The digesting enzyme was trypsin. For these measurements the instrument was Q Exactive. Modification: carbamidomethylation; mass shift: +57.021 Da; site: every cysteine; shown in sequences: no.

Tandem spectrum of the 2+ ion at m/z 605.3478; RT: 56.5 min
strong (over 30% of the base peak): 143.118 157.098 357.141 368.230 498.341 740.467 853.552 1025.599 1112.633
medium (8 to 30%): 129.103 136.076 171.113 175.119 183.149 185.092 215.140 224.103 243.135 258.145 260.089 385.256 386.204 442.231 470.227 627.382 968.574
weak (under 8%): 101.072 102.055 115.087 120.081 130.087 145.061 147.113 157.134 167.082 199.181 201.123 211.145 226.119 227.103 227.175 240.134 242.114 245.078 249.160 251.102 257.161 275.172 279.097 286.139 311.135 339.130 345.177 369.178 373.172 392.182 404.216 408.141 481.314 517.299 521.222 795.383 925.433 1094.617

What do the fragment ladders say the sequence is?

Precursor m/z 605.3478, charge 2+, neutral mass 1208.681 Da.

Beginning at water plus a proton (19.018), read the y ions from the C-terminus:
y1 175.119: +156.101 = R
y3 385.256: +210.137 = a mass that would fit L/I + P
y4 498.341: +113.085 = L/I
y5 627.382: +129.041 = E
y6 740.467: +113.085 = L/I
y7 853.552: +113.085 = L/I
y8 968.574: +115.022 = D
y9 1025.599: +57.025 = G
y10 1112.633: +87.034 = S
Step from the last y ion to MH+: 97.06 = P

b ions: N-terminus first, starting mass one proton (1.007):
b2 185.092: +184.085 = a mass that would fit P + S
b3 242.114: +57.022 = G
b4 357.141: +115.027 = D
b5 470.227: +113.086 = L/I

Partial sequence: PSGDLLEL<gap 210.137>R. L stands for leucine or isoleucine, which have the same mass.

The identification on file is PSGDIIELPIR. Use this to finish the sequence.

210.137: PI, 210.137 by calculation
Total: 1208.676 Da calculated, 1208.681 Da from the precursor.

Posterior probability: 99%
Annotated peaks:
- y1, 175.12
- y3, 385.26
- y4, 498.34
- y5, 627.38
- y6, 740.47
- y7, 853.55
- y8, 968.57
- y9, 1025.60
- y10, 1112.63
- b2, 185.09
- b3, 242.11
- b4, 357.14
- b5, 470.23
- y3-NH3, 368.23
- y4-NH3, 481.31
- y10-H2O, 1094.62
- b2-H2O, 167.08
- b3-H2O, 224.10
- b4-H2O, 339.13
- a2, 157.10
- a5, 442.23
- internal-SG, 145.06
- internal-LP-CO, 183.15
- internal-II-CO, 199.18
- internal-LP, 211.15
- internal-IE-CO, 215.14
- internal-II, 227.18
- internal-IE, 243.14
- internal-SGD, 260.09
- internal-GDI, 286.14
- internal-SGDI, 373.17
- imm(E), 102.06